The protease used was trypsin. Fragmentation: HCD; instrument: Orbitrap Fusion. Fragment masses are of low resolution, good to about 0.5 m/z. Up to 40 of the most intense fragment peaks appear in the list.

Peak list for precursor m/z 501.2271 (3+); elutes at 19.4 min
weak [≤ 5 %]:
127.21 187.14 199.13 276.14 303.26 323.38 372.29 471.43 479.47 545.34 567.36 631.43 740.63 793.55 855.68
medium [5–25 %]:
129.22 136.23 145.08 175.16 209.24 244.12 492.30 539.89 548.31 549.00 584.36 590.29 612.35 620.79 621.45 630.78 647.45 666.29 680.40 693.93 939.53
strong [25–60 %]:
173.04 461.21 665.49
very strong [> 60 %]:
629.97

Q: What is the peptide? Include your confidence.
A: DGAYRYEGEGQTR 99%

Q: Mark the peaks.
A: 175.16 -> y1; 276.14 -> y2; 461.21 -> y4; 590.29 -> y5; 647.45 -> y6; 939.53 -> y8; 548.31 -> y9++; 629.97 -> y10++; 665.49 -> y11++; 693.93 -> y12++; 173.04 -> b2; 244.12 -> b3; 620.79 -> y10-H2O++; 545.34 -> b5-H2O; 145.08 -> a2; 136.23 -> Y immonium

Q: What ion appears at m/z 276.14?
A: At m/z 276.14 the ion is y2, which denotes the last 2 residues (TR), charge 1+.

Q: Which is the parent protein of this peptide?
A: Enolase (eno, A9W6G9), residues 251 to 263.